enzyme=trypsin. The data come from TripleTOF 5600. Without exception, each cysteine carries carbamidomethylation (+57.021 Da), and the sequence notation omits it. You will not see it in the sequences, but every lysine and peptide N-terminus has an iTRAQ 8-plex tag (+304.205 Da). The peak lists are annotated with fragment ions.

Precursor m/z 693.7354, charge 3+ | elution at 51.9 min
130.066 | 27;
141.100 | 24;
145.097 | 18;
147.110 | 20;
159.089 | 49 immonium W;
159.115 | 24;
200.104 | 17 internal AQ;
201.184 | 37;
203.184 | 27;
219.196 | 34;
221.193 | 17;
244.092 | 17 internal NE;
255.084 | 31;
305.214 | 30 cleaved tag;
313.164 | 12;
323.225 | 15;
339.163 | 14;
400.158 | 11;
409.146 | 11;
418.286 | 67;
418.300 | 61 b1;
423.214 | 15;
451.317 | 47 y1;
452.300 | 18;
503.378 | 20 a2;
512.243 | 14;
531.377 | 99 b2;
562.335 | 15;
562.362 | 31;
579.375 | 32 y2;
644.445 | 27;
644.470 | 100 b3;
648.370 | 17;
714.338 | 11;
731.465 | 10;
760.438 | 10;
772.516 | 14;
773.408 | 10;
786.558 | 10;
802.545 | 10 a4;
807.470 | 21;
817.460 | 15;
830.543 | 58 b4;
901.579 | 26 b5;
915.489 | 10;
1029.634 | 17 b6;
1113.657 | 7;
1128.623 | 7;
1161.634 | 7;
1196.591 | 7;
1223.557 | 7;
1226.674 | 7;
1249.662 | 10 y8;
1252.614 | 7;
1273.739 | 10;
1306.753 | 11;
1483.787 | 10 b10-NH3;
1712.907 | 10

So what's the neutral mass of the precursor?
In daltons, 2078.184, from (m/z − 1.00728) × 3.

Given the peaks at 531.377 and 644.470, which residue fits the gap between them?
The gap amounts to 113.093; the matching residue is leucine or isoleucine (L/I) at residue mass 113.084.

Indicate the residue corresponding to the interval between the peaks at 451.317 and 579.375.
The residue matching the gap of 128.058 is glutamine (Q), residue mass 128.059.

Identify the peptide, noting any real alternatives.
LLLWAQNELDQK
Posterior probability: 99%